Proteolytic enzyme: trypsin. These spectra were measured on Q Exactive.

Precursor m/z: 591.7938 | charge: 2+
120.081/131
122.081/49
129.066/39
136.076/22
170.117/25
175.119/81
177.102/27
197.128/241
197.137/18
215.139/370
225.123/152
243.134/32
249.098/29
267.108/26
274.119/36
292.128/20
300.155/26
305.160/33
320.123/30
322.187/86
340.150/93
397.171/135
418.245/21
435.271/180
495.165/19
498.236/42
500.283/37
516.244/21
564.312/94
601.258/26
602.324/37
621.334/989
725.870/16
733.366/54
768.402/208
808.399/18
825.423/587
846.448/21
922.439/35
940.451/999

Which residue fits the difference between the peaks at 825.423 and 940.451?
The residue mass of aspartate (D) is 115.027, which matches the gap of 115.028.

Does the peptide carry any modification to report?
Negative.

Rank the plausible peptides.
EIDGFGELFR - confident

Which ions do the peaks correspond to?
175.119 [y1], 322.187 [y2], 435.271 [y3], 564.312 [y4], 621.334 [y5], 768.402 [y6], 825.423 [y7], 940.451 [y8], 243.134 [b2], 305.160 [y2-NH3], 418.245 [y3-NH3], 808.399 [y7-NH3], 922.439 [y8-H2O], 225.123 [b2-H2O], 340.150 [b3-H2O], 397.171 [b4-H2O], 601.258 [b6-H2O], 215.139 [a2], 300.155 [GEL internal], 320.123 [DGF internal], 120.081 [imm(F)]

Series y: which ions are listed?
y1, y2, y3, y4, y5, y6, y7 and y8.

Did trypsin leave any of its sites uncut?
Zero missed sites.

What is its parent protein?
Molybdenum cofactor biosynthesis protein B (EIG94_07155, A0AB74E2P0), residues 101 to 110.

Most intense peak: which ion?
Ion: y8. m/z: 940.451. Corresponds to the last 8 residues (DGFGELFR), charge 1+.